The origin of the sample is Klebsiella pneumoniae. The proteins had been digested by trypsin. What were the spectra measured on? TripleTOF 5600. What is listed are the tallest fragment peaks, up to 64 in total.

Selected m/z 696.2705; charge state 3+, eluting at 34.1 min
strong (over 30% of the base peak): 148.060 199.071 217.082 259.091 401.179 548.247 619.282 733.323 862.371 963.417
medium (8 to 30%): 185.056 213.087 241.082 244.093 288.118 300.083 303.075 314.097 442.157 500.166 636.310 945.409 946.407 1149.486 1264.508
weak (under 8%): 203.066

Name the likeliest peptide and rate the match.
REDFANETADDSEAGDSEE, probability 99%

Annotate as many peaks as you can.
y1 at 148.060, DS-H2O internal at 185.056, SE-H2O internal at 199.071, DS internal at 203.066, SE internal at 217.082, NE internal at 244.093, y2-H2O at 259.091, TAD internal at 288.118, b3 at 401.179, b4 at 548.247, b5 at 619.282, b6 at 733.323, b7 at 862.371, b8-H2O at 945.409, b8 at 963.417, b10 at 1149.486, b11 at 1264.508

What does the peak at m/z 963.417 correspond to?
m/z 963.417 is labelled b8, which refers to the first 8 residues (REDFANET), charge 1+.

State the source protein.
Small ribosomal subunit protein bS6 (rpsF, A6THB1), residues 113 to 131.

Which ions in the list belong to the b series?
b3, b4, b5, b6, b7, b8, b10 and b11.

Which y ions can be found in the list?
y1.